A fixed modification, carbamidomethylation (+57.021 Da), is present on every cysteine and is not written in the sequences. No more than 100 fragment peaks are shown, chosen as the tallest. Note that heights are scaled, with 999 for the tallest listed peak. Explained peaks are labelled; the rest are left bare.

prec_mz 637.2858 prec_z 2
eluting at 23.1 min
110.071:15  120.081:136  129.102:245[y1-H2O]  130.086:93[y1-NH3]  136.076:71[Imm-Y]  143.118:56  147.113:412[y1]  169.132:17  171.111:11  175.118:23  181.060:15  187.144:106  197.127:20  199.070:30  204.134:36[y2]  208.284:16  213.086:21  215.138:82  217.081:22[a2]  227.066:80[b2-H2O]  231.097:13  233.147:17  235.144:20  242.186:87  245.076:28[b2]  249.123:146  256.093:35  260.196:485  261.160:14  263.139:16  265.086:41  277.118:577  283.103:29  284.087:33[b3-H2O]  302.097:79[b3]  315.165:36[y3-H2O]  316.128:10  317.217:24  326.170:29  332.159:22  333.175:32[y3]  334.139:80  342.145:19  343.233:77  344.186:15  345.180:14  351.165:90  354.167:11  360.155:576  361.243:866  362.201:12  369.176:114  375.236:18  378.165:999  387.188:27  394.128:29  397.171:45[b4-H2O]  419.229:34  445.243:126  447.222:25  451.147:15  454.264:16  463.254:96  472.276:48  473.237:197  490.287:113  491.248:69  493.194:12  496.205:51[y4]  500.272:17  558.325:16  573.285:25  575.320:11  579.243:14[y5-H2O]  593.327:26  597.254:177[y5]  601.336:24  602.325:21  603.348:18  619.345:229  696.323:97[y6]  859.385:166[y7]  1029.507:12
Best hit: EDGIYVTM(diox)EGK (strong)
Modifications: dioxidation on M8
Formula: C53H84N12O22S
Monoisotopic mass: 1272.5544 Da
Precursor error: +2.1 ppm
Bonds covered: 9 of 10
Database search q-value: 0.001
Stretches of unproven order: E1-D2

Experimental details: Digestion was done with trypsin. Acquired on Q Exactive with HCD.